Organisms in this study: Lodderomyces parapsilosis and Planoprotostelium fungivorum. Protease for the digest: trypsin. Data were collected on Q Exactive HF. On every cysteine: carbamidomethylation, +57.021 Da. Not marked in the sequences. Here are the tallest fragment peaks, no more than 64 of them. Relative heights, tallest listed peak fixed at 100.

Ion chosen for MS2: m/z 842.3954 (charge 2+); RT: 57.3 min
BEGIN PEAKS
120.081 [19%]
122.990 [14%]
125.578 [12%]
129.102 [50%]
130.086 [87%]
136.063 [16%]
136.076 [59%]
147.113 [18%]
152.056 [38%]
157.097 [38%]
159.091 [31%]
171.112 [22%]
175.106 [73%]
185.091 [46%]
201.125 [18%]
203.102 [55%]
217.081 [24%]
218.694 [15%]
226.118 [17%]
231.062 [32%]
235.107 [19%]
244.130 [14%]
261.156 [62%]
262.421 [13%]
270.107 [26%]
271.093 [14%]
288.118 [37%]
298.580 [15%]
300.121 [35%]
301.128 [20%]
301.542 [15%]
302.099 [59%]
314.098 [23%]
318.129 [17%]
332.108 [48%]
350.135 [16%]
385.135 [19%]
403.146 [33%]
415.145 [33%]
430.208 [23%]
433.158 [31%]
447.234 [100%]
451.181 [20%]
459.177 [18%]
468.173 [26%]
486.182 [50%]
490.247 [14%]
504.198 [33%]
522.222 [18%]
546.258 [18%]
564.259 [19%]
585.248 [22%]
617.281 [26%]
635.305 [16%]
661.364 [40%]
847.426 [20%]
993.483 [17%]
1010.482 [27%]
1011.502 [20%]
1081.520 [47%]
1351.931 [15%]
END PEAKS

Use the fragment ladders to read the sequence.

The precursor ion at m/z 842.3954 carries charge 2+, so its neutral mass is 1682.776 Da.

y ladder, read from the C-terminal end, beginning with water plus a proton (19.018):
y1 147.113: +128.095 = K
y2 261.156: +114.043 = N
y3 447.234: +186.078 = W
y5 661.364: +214.130 = perhaps L/I + T (order unknown)
y ion 847.426: +186.062 = perhaps W, or A + D, or E + G (order unknown)
y ion 1010.482: +163.056 = Y
y ion 1081.520: +71.038 = A
From the last y ion to the intact peptide (MH+): 602.26 = unidentified residues

Take a proton (1.007) as the start and read the b series from the N-terminus:
b2 203.102: +202.095 = perhaps A + M, or T + T (order unknown)
b3 318.129: +115.027 = D
b4 433.158: +115.029 = D
b5 504.198: +71.040 = A

b 504.198 plus y 1081.520 differs from the neutral mass plus two protons by 99.07 = V

Putting the steps together: <202.095>DDAVAY<186.062><214.130>WNK. This is not a full sequence.

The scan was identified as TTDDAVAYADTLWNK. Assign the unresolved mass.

Gap 202.095 -> TT (202.095)
Gap 186.062 -> AD (186.064)
Gap 214.130 -> TL (214.132)
Whole peptide: calculated 1682.779 Da, measured 1682.776.

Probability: 0.99
Peak annotations: 447.234 is y3, 130.086 is y1-NH3, 175.106 is a2, 261.156 is y2, 136.076 is imm(Y), 302.099 is int(DDA), 203.102 is b2, 129.102 is y1-H2O, 486.182 is b5-H2O, 332.108 is int(TDD), 1081.520 is y9, 185.091 is b2-H2O, 661.364 is y5, 288.118 is int(ADT), 300.121 is b3-H2O, 403.146 is int(TDDA), 415.145 is b4-H2O, 504.198 is b5, 231.062 is int(DD), 433.158 is b4, 159.091 is imm(W), 1010.482 is y8, 270.107 is int(ADT-H2O), 217.081 is int(TD), 430.208 is y3-NH3, 314.098 is int(TDD-H2O), 171.112 is int(AV), 585.248 is b6-H2O, 301.128 is int(WN), 451.181 is int(YADT), 847.426 is y7, 235.107 is int(AY), 147.113 is y1, 318.129 is b3, 993.483 is y8-NH3, 350.135 is int(YAD), 244.130 is y2-NH3